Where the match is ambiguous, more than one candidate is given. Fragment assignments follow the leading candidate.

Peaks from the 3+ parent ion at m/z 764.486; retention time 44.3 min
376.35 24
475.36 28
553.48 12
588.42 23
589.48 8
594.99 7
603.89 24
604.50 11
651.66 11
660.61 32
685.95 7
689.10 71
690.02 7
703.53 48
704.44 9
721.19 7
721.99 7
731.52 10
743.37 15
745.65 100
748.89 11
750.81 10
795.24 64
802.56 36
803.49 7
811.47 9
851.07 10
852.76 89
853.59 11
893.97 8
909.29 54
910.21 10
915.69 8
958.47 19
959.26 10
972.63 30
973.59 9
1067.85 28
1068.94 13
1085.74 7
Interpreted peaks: 376.35 y1, 475.36 y2, 553.48 b7(2+), 588.42 y3, 589.48 y3 13C, 594.99 b8-H2O(2+), 603.89 b8(2+), 651.66 b9-H2O(2+), 660.61 b9(2+), 689.10 b10(2+), 703.53 y4, 704.44 y4 13C, 745.65 b11(2+), 795.24 b12(2+), 802.56 y5, 803.49 y5 13C, 852.76 b13(2+), 909.29 b14(2+), 915.69 y6, 958.47 b15(2+), 972.63 y7, 973.59 y7 13C, 1085.74 y8
Putative peptide: [TMT6plex]-GGK[TMT6plex]VFSATLGLVDIVK[TMT6plex] [0.99]
PTMs: a TMT 6/10/11-plex tag on the N-terminus, a TMT 6/10/11-plex tag on K3 and a TMT 6/10/11-plex tag on K16
Molecular formula: C98[13C]12H186N21[15N]3O27
Intensity explained: 80%
Bonds covered: 9 of 15
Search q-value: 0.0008
Source protein: Poly [ADP-ribose] polymerase 1 (PARP1, P09874)
Species: Homo sapiens
Neutral mass: 2290.436 Da
Stretches of unproven order: G1-A7

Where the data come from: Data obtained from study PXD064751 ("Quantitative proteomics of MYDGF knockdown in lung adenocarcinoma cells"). The biological source of the sample is Homo sapiens. Digested with trypsin. MS/MS on Orbitrap Fusion Lumos, fragmentation by CID. Fragment masses are of low resolution, good to about 0.5 m/z.